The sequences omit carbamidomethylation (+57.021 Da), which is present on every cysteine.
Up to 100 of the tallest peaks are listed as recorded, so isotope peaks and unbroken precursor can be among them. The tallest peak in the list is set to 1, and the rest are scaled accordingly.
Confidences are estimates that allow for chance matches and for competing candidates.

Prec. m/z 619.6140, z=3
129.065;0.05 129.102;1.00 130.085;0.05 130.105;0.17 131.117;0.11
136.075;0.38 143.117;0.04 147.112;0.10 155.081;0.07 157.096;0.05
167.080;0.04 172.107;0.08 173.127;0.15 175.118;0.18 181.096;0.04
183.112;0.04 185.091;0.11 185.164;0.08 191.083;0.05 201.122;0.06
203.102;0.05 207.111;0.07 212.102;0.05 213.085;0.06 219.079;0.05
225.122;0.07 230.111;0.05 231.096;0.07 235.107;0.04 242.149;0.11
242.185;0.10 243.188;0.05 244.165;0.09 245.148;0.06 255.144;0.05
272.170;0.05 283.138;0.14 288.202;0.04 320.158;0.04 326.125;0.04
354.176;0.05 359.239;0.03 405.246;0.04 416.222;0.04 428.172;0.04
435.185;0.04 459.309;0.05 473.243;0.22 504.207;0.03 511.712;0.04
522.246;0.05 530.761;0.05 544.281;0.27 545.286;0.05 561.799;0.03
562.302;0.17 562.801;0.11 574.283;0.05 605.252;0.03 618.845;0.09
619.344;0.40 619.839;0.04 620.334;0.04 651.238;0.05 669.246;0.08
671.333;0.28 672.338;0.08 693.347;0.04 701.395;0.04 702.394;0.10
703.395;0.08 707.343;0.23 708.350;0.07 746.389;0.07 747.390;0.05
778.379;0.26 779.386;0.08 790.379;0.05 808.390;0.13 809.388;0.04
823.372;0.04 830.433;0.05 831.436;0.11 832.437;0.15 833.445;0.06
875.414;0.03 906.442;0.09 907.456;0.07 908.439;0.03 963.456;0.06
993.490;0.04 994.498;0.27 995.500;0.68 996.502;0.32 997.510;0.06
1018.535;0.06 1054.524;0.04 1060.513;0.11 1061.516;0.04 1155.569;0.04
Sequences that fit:
- GAPSYSSM[+15.9949]PGQAYAGSGPR	0.99
Theoretical neutral mass: 1855.8159 Da
Mass error: +2.3 ppm
Explained intensity: 26%
Bond coverage: 11 of 18
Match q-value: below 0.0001
Species: Phaeodactylum tricornutum
Measured neutral mass: 1855.820 Da
Peak identities: 129.065: b2 | 136.075: Y immonium | 175.118: y1 | 255.144: y2-17 | 272.170: y2 | 283.138: internal-PGQ | 354.176: y7(2+) | 416.222: y4 | 435.185: internal-PSYS | 473.243: y5 | 522.246: y11-17(2+) | 530.761: y11(2+) | 544.281: y6 | 545.286: y6 M+1 | 669.246: internal-PSYSSM[+15.9949] | 707.343: y7 | 708.350: y7 M+1 | 778.379: y8 | 779.386: y8 M+1 | 906.442: y9 | 963.456: y10 | 1060.513: y11 | 1061.516: y11 M+1

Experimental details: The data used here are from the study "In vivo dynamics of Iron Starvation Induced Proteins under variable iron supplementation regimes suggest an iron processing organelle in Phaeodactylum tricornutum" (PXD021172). The sample analysed here came from Phaeodactylum tricornutum. Digest: trypsin. The instrument was Q Exactive Plus.